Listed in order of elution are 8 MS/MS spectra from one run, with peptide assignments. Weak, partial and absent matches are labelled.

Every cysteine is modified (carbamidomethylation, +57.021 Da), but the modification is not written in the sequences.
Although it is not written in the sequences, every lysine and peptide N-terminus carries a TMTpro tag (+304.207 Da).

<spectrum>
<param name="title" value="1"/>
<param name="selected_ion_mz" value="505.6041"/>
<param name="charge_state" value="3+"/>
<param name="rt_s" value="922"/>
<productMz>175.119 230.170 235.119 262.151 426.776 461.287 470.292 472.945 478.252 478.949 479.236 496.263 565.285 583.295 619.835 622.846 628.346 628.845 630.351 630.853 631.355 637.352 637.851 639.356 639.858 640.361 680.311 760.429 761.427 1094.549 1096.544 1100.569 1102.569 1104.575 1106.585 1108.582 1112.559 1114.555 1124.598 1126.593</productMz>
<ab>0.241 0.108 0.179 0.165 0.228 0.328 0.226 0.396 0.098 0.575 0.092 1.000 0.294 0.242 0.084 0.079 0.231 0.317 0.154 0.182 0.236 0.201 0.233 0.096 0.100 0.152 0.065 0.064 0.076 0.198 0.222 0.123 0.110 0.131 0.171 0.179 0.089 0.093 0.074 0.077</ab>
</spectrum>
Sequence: KDS[Phospho]PHSR
Chance of being right: 99%
Molecular formula: C49[13C]14H106N15[15N]4O21P; Mass error: +0.4 ppm; Intensity explained: 37%; Order not shown by the fragments: K1-D2, P4-H5
Annotation: 175.119 [y1], 262.151 [y2], 496.263 [y4], 426.776 [b2(2+)], 478.252 [y4-H2O], 479.236 [y4-NH3], 565.285 [y5-H3PO4], 680.311 [y6-H3PO4], 461.287 [b3-H3PO4(2+)], 472.945 [prec-H3PO4(3+)]

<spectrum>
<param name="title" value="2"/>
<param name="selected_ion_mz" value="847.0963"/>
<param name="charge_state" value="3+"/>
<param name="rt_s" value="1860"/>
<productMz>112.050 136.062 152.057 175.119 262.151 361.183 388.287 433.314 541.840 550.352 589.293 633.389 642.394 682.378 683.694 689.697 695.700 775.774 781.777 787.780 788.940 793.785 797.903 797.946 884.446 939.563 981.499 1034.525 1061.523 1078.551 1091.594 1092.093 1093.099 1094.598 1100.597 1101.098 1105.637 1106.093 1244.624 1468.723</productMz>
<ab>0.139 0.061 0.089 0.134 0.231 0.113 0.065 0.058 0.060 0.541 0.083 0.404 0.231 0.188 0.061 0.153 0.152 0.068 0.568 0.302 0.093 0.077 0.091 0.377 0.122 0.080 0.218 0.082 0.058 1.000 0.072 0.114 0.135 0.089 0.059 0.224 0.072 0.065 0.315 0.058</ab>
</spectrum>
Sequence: RKHS[Phospho]PS[Phospho]PPPPTPTESR
Chance of being right: 90%
Molecular formula: C92[13C]14H175N27[15N]4O36P2; Mass error: +1.1 ppm; Intensity explained: 41%; Order not shown by the fragments: R1-S6, P9-T11, P12-E14
Annotation: 175.119 [y1], 262.151 [y2], 589.293 [y5], 884.446 [y8], 981.499 [y9], 1078.551 [y10], 1061.523 [y10-NH3], 1244.624 [y12-H3PO4], 550.352 [b4-H3PO4(2+)], 682.378 [b6-H3PO4(2+)]

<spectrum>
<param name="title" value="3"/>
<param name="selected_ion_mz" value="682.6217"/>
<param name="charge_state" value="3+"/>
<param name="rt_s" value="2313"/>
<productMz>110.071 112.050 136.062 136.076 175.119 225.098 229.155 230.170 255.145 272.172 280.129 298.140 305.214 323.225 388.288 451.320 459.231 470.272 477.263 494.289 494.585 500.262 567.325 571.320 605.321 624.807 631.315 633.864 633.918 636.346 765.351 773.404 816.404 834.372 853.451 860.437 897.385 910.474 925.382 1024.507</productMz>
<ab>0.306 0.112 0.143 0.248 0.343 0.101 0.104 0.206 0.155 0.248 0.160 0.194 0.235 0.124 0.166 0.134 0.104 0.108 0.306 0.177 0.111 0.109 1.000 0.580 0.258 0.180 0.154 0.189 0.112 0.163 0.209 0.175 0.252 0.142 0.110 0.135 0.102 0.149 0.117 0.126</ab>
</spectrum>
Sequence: GDQCCYSHS[Phospho]PPTPR
Chance of being right: 99%
Molecular formula: C75[13C]7H126N23[15N]2O30PS2; Mass error: -1.2 ppm; Intensity explained: 52%; Order not shown by the fragments: G1-D2, Y6-S9, P11-T12
Annotation: 175.119 [y1], 272.172 [y2], 470.272 [y4], 567.325 [y5], 477.263 [b2], 605.321 [b3], 765.351 [b4], 925.382 [b5], 255.145 [y2-NH3], 636.346 [y6-H3PO4], 773.404 [y7-H3PO4], 860.437 [y8-H3PO4], 897.385 [a5], 225.098 [int(SH)], 110.071 [imm. H], 136.076 [imm. Y], 305.214 [cleaved tag]

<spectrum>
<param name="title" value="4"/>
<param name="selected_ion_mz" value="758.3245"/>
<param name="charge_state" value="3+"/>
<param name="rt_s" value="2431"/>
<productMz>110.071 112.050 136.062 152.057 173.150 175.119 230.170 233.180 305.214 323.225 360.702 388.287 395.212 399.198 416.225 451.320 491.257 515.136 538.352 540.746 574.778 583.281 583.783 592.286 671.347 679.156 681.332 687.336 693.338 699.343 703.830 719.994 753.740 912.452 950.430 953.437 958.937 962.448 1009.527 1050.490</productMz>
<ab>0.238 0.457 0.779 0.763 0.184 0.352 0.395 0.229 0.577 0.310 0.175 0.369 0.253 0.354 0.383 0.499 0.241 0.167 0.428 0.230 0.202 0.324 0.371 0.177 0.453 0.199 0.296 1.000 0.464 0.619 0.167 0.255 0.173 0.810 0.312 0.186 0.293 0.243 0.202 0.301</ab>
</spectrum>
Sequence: SGDRS[Phospho]GYSS[Phospho]PGSPGTPGSR
Chance of being right: 45%
Close rivals: SGDRS[Phospho]GYS[Phospho]SPGSPGTPGSR (prob. 10%); SGDRSGY[Phospho]SS[Phospho]PGSPGTPGSR (prob. 10%); SGDRSGYS[Phospho]S[Phospho]PGSPGTPGSR (prob. 10%)
Annotation, assuming the first: 175.119 [y1], 416.225 [y4], 671.347 [y7], 912.452 [y10], 360.702 [b4(2+)], 399.198 [y4-NH3], 395.212 [b5-H3PO4(2+)], 305.214 [cleaved tag]

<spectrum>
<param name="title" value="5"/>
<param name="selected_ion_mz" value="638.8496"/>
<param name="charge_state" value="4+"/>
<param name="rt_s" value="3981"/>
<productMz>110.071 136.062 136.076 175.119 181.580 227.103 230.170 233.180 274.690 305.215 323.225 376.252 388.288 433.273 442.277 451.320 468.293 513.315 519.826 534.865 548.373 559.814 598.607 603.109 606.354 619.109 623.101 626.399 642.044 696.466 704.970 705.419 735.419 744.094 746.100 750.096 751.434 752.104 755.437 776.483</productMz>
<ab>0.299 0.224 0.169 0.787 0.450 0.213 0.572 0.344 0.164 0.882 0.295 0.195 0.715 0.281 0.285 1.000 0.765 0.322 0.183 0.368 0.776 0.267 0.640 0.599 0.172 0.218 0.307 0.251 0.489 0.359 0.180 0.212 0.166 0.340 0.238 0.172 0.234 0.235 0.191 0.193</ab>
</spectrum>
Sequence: KTAEISSTALRSS[Phospho]PIM[Oxidation]R
Chance of being right: 20%
Close rivals: KTAEISS[Phospho]TALRSSPIM[Oxidation]R (prob. 10%); KTAEIS[Phospho]STALRSSPIM[Oxidation]R (prob. 10%); KTAEISSTALRS[Phospho]SPIM[Oxidation]R (prob. 10%)
Annotation, assuming the first: 175.119 [y1], 519.826 [b4(2+)], 468.293 [y4-CH4SO], 705.419 [b8-NH3(2+)], 305.215 [cleaved tag]

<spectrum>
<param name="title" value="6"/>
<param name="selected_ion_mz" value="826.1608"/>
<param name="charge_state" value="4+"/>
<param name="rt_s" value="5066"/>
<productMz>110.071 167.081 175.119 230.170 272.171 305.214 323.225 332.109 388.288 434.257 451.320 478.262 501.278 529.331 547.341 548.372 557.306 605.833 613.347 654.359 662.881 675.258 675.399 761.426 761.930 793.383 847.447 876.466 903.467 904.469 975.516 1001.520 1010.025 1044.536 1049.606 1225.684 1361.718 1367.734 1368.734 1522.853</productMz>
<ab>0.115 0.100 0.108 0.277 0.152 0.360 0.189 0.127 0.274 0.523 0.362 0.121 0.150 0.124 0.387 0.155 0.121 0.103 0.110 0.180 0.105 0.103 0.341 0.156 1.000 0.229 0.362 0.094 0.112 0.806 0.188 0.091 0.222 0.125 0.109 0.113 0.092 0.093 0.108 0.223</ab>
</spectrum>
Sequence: ELQGDGPPSS[Phospho]PTNDPTVKYETQPR
Chance of being right: 95%
Molecular formula: C127[13C]14H224N33[15N]4O51P; Mass error: -0.6 ppm; Intensity explained: 65%; Order not shown by the fragments: G4-D5, P8-S10, P11-T12, N13-D14, P15-T16, Y19-E20, T21-Q22
Annotation: 175.119 [y1], 272.171 [y2], 501.278 [y4], 793.383 [y6], 1225.684 [y7], 613.347 [y7(2+)], 662.881 [y8(2+)], 1522.853 [y10], 761.930 [y10(2+)], 876.466 [y12(2+)], 975.516 [y14(2+)], 434.257 [b1], 547.341 [b2], 675.399 [b3], 847.447 [b5], 904.469 [b6], 1001.520 [b7], 1010.025 [y15-H3PO4(2+)], 529.331 [b2-H2O], 305.214 [cleaved tag]

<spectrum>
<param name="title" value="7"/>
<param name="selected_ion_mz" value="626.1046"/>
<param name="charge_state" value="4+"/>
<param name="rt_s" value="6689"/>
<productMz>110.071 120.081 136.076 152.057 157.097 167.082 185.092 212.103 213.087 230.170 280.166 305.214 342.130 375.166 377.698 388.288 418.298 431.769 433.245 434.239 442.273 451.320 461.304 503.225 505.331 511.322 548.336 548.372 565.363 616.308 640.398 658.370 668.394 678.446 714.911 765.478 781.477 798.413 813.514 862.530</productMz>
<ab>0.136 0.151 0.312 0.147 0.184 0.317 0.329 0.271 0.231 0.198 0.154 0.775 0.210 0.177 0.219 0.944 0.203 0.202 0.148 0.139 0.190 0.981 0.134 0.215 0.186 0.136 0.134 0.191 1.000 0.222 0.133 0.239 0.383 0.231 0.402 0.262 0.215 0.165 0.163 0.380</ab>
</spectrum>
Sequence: HPPLYQAGLTPPLS[Phospho]PPK
Chance of being right: 45%
Close rivals: HPPLY[Phospho]QAGLTPPLSPPK (prob. 10%); HPPLYQAGLT[Phospho]PPLSPPK (prob. 5%)
Annotation, assuming the first: 451.320 [y1], 548.372 [y2], 442.273 [b1], 658.370 [y9-H2O(2+)], 511.322 [a2], 110.071 [imm. H], 136.076 [imm. Y], 305.214 [cleaved tag]

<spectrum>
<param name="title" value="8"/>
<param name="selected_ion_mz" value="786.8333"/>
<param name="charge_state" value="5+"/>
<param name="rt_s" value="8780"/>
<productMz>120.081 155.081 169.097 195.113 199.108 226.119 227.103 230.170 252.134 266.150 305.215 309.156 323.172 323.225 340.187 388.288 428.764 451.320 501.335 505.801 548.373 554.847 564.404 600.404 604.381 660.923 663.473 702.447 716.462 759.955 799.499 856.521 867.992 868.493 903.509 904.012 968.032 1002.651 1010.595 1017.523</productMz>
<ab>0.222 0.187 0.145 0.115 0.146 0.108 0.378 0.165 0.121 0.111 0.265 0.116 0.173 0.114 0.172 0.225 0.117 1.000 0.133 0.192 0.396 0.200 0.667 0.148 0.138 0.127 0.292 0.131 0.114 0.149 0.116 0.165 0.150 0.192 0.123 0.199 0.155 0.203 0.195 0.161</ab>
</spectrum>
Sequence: IKEEVLS[Phospho]ESEAENQQAGAAALAPEIVIK
Chance of being right: 75%
Close rivals: IKEEVLSES[Phospho]EAENQQAGAAALAPEIVIK (prob. 15%)
Annotation, assuming the first: 451.320 [y1], 564.404 [y2], 663.473 [y3], 1002.651 [y6], 554.847 [b4(2+)], 604.381 [b5(2+)], 660.923 [b6(2+)], 759.955 [b8-H3PO4(2+)], 867.992 [b10-H3PO4(2+)], 903.509 [b11-H3PO4(2+)], 968.032 [b12-H3PO4(2+)], 340.187 [int(PEI)], 305.215 [cleaved tag], 868.493 [b10-H3PO4(2+) M+1], 904.012 [b11-H3PO4(2+) M+1]

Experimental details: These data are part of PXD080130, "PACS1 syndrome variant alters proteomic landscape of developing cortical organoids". The origin of the sample is Homo sapiens. Recorded for this sample: material: cortical organoids. Proteins were subjected to digestion with trypsin. Mass spectrometer: Orbitrap Fusion Lumos. Fragmentation method: HCD.